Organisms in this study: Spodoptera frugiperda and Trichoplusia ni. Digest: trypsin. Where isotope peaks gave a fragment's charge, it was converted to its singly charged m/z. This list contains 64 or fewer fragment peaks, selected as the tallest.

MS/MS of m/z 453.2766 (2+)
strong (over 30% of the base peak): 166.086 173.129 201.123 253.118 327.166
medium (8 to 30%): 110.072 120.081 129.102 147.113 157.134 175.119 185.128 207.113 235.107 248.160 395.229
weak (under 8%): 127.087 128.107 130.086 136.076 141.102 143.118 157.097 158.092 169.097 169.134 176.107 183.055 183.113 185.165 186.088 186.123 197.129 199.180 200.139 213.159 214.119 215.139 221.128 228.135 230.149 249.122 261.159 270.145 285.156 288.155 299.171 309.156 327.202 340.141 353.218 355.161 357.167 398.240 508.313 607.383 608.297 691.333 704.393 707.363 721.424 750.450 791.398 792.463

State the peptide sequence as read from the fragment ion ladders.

The precursor, m/z 453.2766 with charge state 2+, has neutral mass 904.539 Da.

We read the y series from the C-terminus, starting from water plus a proton (19.018):
y1 147.113: +128.095 = K
y2 248.160: +101.047 = T
y3 395.229: +147.069 = F
y4 508.313: +113.084 = L/I
y5 607.383: +99.070 = V
y6 721.424: +114.041 = N
y7 792.463: +71.039 = A
What is left from the last y ion to MH+: 113.08 = L/I

b ladder as read from the N-terminus, with a proton (1.007) as the base:
b2 185.128: +184.121 = possibly A + L/I (order not shown)
b3 299.171: +114.043 = N
b4 398.240: +99.069 = V

Answer: the peptide is LANVLFTK, with calculated mass 904.538 Da. The ladders do not distinguish L from I.

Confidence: 0.99
Fragment ions: 120.081 (F immonium); 129.102 (y(1)-H2O); 130.086 (y(1)-NH3); 147.113 (y(1)); 157.134 (a(2)); 185.128 (b(2)); 230.149 (y(2)-H2O); 248.160 (y(2)); 285.156 (int ANV); 299.171 (b(3)); 327.202 (int NVL); 395.229 (y(3)); 398.240 (b(4)); 508.313 (y(4)); 607.383 (y(5)); 704.393 (y(6)-NH3); 721.424 (y(6)); 792.463 (y(7))